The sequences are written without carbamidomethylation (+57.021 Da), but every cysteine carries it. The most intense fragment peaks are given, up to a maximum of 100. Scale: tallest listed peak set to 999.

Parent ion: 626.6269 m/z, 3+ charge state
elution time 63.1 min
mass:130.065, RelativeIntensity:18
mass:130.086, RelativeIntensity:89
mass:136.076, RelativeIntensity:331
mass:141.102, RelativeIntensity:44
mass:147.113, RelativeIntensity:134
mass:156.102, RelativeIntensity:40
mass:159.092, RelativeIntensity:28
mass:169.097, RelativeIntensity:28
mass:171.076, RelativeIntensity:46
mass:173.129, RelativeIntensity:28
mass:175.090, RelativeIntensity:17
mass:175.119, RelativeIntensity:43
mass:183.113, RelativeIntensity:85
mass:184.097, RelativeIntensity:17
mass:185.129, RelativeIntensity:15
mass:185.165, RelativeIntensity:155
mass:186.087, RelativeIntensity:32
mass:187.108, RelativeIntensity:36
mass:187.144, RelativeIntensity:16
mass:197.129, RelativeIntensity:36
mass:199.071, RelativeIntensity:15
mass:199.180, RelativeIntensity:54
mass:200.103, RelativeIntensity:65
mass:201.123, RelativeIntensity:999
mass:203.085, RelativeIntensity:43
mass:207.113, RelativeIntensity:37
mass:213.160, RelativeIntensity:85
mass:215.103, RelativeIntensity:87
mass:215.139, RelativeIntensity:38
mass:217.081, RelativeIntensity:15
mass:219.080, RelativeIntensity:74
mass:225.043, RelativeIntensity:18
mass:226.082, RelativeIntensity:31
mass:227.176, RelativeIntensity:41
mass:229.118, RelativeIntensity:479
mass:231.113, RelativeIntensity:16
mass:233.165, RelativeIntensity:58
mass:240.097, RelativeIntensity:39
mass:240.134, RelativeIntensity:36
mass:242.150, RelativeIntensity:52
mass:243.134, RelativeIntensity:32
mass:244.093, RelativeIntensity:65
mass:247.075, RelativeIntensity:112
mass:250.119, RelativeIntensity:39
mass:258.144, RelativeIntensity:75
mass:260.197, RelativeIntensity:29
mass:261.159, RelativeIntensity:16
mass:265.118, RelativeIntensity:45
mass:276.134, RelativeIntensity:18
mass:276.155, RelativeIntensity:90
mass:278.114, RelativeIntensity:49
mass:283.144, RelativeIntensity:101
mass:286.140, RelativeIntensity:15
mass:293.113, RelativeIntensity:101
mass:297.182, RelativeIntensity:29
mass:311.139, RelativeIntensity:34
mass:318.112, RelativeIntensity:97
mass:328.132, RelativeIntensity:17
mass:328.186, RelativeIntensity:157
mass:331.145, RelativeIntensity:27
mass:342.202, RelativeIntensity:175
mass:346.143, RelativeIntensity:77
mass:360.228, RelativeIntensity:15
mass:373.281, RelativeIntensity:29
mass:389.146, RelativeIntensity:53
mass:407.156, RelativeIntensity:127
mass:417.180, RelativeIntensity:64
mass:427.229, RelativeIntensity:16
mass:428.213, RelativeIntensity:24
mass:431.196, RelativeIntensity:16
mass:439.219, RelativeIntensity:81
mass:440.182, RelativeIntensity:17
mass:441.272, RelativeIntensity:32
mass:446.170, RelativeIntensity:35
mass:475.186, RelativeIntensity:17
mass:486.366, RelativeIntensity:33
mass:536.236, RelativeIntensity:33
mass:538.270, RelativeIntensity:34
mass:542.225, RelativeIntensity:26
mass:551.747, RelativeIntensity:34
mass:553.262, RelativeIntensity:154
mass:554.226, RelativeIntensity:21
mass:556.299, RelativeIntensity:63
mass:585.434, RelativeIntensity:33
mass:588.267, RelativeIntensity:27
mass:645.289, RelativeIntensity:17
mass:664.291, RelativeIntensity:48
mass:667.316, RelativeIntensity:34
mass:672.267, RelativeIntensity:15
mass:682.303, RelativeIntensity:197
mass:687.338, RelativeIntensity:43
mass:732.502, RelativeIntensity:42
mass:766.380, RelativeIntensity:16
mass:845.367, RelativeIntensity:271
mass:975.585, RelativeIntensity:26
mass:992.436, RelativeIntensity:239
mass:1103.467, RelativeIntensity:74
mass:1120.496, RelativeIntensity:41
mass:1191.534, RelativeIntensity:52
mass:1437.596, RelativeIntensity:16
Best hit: DLIVDMAQFYENYEK, probability 99%
Formula: C85H124N18O28S | Calculated monoisotopic mass: 1876.8553 Da | Precursor mass error: +1.9 ppm | Cleavages seen: 13 of 14 | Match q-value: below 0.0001 | Species: Aliivibrio salmonicida | Measured neutral mass: 1876.859 Da
Peak annotations: 147.113 = y1 +K, 276.155 = y2 +E, 439.219 = y3 +Y, 553.262 = y4 +N, 682.303 = y5 +E, 845.367 = y6 +Y, 992.436 = y7 +F, 1120.496 = y8 +Q, 1191.534 = y9 +A, 1437.596 = y11 +DM, 229.118 = b2 +DL, 342.202 = b3 +I, 441.272 = b4 +V, 556.299 = b5 +D, 687.338 = b6 +M, 130.086 = y1-NH3, 258.144 = y2-H2O, 536.236 = y4-NH3, 664.291 = y5-H2O, 1103.467 = y8-NH3, 551.747 = y8-H2O++, 201.123 = a2, 175.090 = int MA-CO, 185.165 = int IV-CO, 187.108 = int VD-CO, 199.180 = int LI-CO, 200.103 = int AQ, 203.085 = int MA, 213.160 = int IV, 215.103 = int VD, 219.080 = int DM-CO, 226.082 = int EN-H2O, 227.176 = int LI, 244.093 = int EN, 247.075 = int DM, 250.119 = int NY-CO, 265.118 = int YE-CO, 276.134 = int QF, 278.114 = int NY, 283.144 = int FY-CO, 293.113 = int YE, 311.139 = int FY, 318.112 = int DMA, 328.186 = int IVD, 331.145 = int MAQ, 346.143 = int VDM, 389.146 = int YEN-H2O, 407.156 = int YEN, 417.180 = int VDMA, 440.182 = int FYE, 446.170 = int DMAQ, 554.226 = int FYEN, 136.076 = immonium Y

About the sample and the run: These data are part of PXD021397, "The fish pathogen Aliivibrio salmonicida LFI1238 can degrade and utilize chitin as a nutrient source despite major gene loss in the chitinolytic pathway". Source species: Aliivibrio salmonicida LFI1238. Experimental condition: strain: LFI1238; medium: minimal medium with 1% beta-chitin as sole carbon source; time: mid-exponential phase. Digestion enzyme: trypsin. The measurements used Q Exactive as the mass spectrometer and HCD for fragmentation.